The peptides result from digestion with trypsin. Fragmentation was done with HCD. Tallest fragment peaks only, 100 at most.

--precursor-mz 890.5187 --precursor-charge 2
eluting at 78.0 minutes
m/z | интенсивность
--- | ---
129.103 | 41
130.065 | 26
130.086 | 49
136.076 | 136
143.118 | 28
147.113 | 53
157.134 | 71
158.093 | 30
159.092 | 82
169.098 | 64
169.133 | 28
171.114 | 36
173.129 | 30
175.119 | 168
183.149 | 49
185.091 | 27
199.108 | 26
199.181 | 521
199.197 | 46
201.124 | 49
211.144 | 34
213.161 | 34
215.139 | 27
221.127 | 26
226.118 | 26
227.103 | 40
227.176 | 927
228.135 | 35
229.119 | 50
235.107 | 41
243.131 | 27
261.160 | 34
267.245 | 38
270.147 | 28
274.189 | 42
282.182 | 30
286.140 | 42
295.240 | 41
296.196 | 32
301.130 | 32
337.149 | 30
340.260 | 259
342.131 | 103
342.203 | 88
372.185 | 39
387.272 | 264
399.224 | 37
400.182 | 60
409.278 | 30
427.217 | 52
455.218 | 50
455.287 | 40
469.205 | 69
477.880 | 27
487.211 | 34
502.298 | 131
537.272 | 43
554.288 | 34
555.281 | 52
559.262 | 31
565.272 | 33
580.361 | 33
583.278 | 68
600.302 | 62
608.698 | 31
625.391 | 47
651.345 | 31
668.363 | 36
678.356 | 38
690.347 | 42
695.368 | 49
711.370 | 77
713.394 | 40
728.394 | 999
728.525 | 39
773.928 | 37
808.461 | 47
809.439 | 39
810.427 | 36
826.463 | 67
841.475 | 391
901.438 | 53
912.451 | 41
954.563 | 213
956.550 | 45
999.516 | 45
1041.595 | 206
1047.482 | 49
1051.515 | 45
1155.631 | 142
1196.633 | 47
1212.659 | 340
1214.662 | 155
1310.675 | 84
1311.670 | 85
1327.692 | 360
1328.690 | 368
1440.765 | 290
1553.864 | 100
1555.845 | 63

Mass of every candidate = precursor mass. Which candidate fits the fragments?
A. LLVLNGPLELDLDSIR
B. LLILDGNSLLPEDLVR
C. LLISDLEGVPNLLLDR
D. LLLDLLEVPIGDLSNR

LLILDGNSLLPEDLVR, candidate B.

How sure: 99%
Peaks accounted for:
y6+: 728.394
b2+: 227.176
a2+: 199.181
y7+: 841.475
y12+ M+1: 1328.690
y12+: 1327.692
y11+: 1212.659
y13+: 1440.765
y3+: 387.272
b3+: 340.260
y8+: 954.563
y9+: 1041.595
y1+: 175.119
y10+: 1155.631
y4+: 502.298
internal-PED: 342.131
y14+: 1553.864
internal-ILD: 342.203
y12-NH3+ M+1: 1311.670
y12-NH3+: 1310.675
y6-NH3+: 711.370
b8+: 826.463
internal-LDGN: 400.182
internal-LD: 229.119
internal-LP-CO: 183.149
internal-SL: 201.124
b8-H2O+: 808.461
b6+: 625.391
y2+: 274.189
internal-LDG: 286.140
internal-PE: 227.103
internal-LILD: 455.287
internal-GNSL: 372.185
b8-NH3+: 809.439
internal-ILDG: 399.224
internal-LV: 213.161
internal-LP: 211.144
internal-SL-CO: 173.129
y1-NH3+: 158.093
internal-PE-CO: 199.108